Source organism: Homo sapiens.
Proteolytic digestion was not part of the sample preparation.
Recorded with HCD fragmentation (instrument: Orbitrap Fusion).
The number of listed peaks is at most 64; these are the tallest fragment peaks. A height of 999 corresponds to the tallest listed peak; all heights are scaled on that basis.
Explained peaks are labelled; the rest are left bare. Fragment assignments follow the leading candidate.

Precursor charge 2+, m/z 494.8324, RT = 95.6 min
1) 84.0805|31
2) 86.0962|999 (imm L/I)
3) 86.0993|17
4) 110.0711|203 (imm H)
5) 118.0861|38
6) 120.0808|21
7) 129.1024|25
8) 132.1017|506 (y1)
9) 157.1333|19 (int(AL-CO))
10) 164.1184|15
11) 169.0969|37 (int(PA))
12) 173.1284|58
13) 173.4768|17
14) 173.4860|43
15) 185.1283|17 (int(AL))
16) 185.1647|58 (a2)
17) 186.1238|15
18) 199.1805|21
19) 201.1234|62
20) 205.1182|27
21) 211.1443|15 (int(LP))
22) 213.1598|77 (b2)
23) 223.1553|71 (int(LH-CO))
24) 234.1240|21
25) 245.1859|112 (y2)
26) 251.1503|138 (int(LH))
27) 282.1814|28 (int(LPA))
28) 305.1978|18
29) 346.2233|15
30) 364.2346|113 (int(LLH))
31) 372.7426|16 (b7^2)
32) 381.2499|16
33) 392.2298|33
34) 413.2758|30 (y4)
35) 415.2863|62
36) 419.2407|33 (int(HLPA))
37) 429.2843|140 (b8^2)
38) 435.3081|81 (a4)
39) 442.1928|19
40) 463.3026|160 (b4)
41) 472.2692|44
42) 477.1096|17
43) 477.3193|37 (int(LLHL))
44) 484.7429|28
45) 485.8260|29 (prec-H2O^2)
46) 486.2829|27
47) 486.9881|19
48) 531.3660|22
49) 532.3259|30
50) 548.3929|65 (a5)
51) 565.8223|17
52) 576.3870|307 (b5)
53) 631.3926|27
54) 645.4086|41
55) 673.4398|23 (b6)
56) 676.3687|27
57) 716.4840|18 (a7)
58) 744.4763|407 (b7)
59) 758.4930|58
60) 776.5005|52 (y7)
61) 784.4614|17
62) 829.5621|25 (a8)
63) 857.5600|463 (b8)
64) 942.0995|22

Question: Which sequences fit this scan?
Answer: VLLHLPALL
Assignment confidence: secure

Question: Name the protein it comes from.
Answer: Lactoperoxidase (LPO, P22079), residues 3 to 11.

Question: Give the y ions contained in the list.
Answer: y1, y2, y4 and y7.